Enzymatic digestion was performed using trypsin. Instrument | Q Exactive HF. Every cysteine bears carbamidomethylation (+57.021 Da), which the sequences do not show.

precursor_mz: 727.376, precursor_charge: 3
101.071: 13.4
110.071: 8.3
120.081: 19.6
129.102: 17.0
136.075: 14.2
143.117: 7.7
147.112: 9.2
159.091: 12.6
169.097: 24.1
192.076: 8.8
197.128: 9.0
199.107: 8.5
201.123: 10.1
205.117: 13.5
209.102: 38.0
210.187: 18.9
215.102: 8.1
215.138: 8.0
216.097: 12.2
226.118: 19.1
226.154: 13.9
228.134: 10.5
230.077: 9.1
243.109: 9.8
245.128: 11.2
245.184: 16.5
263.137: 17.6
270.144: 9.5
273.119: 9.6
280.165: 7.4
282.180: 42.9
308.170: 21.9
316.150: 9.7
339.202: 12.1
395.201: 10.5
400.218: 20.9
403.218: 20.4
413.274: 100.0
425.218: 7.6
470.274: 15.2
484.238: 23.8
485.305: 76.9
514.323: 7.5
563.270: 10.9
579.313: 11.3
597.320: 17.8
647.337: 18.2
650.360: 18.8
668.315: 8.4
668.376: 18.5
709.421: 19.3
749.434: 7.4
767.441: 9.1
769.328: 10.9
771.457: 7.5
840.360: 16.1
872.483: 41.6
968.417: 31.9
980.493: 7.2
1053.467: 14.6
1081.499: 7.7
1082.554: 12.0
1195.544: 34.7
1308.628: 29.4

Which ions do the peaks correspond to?
y(2) at 205.12 | y(4) at 403.22 | y(6) at 647.34 | y(8) at 872.48 | b(2) at 209.10 | b(3) at 308.17 | b(4) at 395.20 | b(6) at 668.32 | b(8) at 840.36 | b(9) at 968.42 | b(10) at 1081.50 | b(11) at 1195.54 | b(12) at 1308.63 | b(5)-H2O at 563.27 | int. PKPF at 470.27 | int. PKPFPT at 668.38 | immonium Q at 101.07 | immonium H at 110.07 | immonium F at 120.08 | immonium W at 159.09

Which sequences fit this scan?
AHVSWSGDQLNIPKPFPTVS [almost certain, 99%]